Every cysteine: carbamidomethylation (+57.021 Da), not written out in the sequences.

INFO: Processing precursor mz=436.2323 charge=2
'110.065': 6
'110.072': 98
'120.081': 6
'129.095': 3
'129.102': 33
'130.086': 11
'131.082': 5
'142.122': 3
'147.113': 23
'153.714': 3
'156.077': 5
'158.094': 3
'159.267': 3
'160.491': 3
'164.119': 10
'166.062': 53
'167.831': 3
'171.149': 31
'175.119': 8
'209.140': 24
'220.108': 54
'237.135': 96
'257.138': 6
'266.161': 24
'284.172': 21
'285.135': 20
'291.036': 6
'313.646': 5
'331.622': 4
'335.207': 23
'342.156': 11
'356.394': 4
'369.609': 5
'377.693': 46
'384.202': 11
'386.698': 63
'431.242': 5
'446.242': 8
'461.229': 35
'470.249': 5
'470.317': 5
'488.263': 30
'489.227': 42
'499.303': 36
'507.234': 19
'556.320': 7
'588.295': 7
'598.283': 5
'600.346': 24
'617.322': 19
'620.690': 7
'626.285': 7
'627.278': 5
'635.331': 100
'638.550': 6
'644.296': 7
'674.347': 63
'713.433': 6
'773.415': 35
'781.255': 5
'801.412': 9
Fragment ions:
147.113: y1
284.172: y2
431.242: y3
488.263: y4
635.331: y5
386.698: y6++
237.135: b2
384.202: b3
588.295: b5
129.102: y1-H2O
130.086: y1-NH3
266.161: y2-H2O
470.249: y4-H2O
209.140: a2
257.138: HF-CO internal
285.135: HF internal
342.156: HFG internal
489.227: HFGF internal
110.072: imm H
120.081: imm F
Possible peptides:
- VHFGFHK, near certain, 99%
Formula: C43H58N12O8
Share of listed intensity explained: 52%
Bonds covered: 6 of 6
Precursor neutral mass: 870.450 Da

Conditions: This sample is of Homo sapiens origin. Cleavage enzyme: trypsin. Fragmentation was carried out by HCD.